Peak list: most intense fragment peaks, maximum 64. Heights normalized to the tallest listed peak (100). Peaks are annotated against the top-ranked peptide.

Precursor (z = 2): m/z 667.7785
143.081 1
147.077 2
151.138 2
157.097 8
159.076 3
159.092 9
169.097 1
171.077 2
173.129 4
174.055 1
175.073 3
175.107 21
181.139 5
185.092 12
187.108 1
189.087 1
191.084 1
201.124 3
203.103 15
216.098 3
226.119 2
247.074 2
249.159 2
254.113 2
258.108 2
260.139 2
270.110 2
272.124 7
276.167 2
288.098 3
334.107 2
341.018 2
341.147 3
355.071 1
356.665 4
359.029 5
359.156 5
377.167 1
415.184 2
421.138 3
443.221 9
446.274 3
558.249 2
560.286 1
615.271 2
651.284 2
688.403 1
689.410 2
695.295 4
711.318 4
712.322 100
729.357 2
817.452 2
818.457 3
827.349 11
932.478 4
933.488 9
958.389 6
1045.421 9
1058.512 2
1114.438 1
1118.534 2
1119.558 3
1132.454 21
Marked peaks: 181.139 (y1); 443.221 (y3); 558.249 (y4); 615.271 (y5); 712.322 (y6); 356.665 (y6++); 827.349 (y7); 958.389 (y8); 1045.421 (y9); 1132.454 (y10); 203.103 (b2); 377.167 (b4); 695.295 (y6-NH3); 1114.438 (y10-H2O); 185.092 (b2-H2O); 272.124 (b3-H2O); 359.156 (b4-H2O); 175.107 (a2); 147.077 (internal-SS-CO); 171.077 (internal-TS-H2O); 175.073 (internal-SS); 189.087 (internal-TS); 247.074 (internal-MD); 270.110 (internal-DPG); 334.107 (internal-SMD); 421.138 (internal-SSMD)
Peptide matches:
- TTSSMDPGDMMR(+6.02): 0.99
Molecular formula: C44[13C]6H85N15O21S3
Calculated monoisotopic mass: 1333.5408 Da
Error: +1.2 ppm
Bond coverage: 9 of 11
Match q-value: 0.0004
Taxon: Homo sapiens
Measured neutral mass: 1333.542 Da
Residues the ladder does not order: none

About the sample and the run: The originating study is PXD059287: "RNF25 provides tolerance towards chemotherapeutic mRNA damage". The sample under study is from Homo sapiens. Conditions of this sample: strain: HAP1; material: cells; dose: 5 µM; time: 4 hours; extract: diGly (ubiquitin remnant) peptide enrichment. Enzymatic digestion was performed using trypsin. Precursors were fragmented using HCD; instrument: Q Exactive Plus.